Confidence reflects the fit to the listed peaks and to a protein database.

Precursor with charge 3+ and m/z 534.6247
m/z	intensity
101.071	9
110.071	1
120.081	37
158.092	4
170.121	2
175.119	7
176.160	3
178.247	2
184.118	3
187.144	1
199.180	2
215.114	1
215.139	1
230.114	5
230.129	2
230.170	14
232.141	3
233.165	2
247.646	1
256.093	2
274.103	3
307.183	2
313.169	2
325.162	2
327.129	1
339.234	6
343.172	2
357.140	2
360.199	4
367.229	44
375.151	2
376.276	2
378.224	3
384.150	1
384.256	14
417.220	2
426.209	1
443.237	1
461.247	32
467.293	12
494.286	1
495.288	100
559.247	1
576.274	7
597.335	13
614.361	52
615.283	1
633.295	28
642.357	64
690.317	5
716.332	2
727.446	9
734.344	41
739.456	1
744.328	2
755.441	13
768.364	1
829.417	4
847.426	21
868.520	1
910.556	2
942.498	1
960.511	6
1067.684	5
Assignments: 101.071 [immonium Q], 110.071 [immonium H], 120.081 [immonium F], 158.092 [y1-NH3], 175.119 [y1], 184.118 [b1²⁺], 187.144 [int(LT-CO)], 215.114 [y2-NH3], 215.139 [int(LT)], 230.114 [int(TQ)], 230.170 [tag ion], 232.141 [y2], 256.093 [int(TGD-H2O)], 274.103 [int(TGD)], 313.169 [b3-NH3²⁺], 339.234 [a1], 343.172 [y3-NH3], 360.199 [y3], 367.229 [b1], 375.151 [int(TGDT)], 378.224 [b4²⁺], 443.237 [y4-H2O], 461.247 [y4], 467.293 [a2], 495.288 [b2], 559.247 [y5-NH3], 576.274 [y5], 614.361 [a3], 615.283 [y6-H2O], 633.295 [y6], 642.357 [b3], 716.332 [y7-H2O], 727.446 [a4], 734.344 [y7], 755.441 [b4], 829.417 [y8-H2O], 847.426 [y8], 868.520 [b5], 942.498 [y9-H2O], 960.511 [y9]
Possible peptides:
- (+229.16)-HQFLLTGDTQGR: 0.99
Theoretical neutral mass: 1600.8524 Da
Intensity explained: 89%
Cleavages seen: 11 of 11
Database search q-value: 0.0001
From protein: Alpha-1B-glycoprotein (A1BG, P04217)
Residues: 79-90
Precursor neutral mass: 1600.852 Da

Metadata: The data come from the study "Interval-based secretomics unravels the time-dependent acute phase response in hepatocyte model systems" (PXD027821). This one is from Homo sapiens. Secretomes dried, processed by SP3, digested with trypsin/LysC, TMT-labelled, pooled, high-pH reversed-phase fractionated into 8 fractions; nanoLC C18 50 cm, DDA on Q Exactive Plus or Orbitrap Fusion Lumos. The proteins had been digested by trypsin.